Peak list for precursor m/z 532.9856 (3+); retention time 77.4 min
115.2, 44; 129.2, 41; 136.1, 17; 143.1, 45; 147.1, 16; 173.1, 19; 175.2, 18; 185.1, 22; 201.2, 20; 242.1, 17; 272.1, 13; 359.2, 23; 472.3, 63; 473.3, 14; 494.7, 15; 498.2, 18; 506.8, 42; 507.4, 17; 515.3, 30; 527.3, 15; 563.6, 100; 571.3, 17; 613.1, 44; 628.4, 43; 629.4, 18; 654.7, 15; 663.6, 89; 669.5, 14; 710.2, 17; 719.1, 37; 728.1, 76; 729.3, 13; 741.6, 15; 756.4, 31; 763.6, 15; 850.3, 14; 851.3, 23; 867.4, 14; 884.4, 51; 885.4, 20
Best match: AAETVLKQQGVLALR
Confidence: confident
Modifications: none
Theoretical neutral mass: 1595.9359 Da
Intensity explained: 66%
Backbone bonds with an ion: 12 of 14
Measured neutral mass: 1595.935 Da
Explained peaks: 563.6 [y10^2 or b11^2], 663.6 [y12^2], 728.1 [y13^2], 472.3 [y4], 884.4 [y8], 143.1 [b2], 613.1 [y11^2], 115.2 [a2], 628.4 [y6], 506.8 [y9^2], 756.4 [y7], 359.2 [y3], 885.4 [y8+i], 629.4 [y6+i], 175.2 [y1], 571.3 [y5], 527.3 [precursor-H2O^3], 763.6 [y14^2], 473.3 [y4+i], 272.1 [b3]

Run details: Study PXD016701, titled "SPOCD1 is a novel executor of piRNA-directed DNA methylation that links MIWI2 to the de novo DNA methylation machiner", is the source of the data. organism=Mus musculus. Sample conditions: material: foetal testis; time: embryonic day 16.5; genotype: Spocd1 HA-tagged (Spocd1HA/+); treatment: benzonase; extract: anti-HA immunoprecipitation. The digest was prepared with trypsin. Measured on Orbitrap Fusion Lumos (HCD). Fragment masses are of low resolution, good to about 0.5 m/z.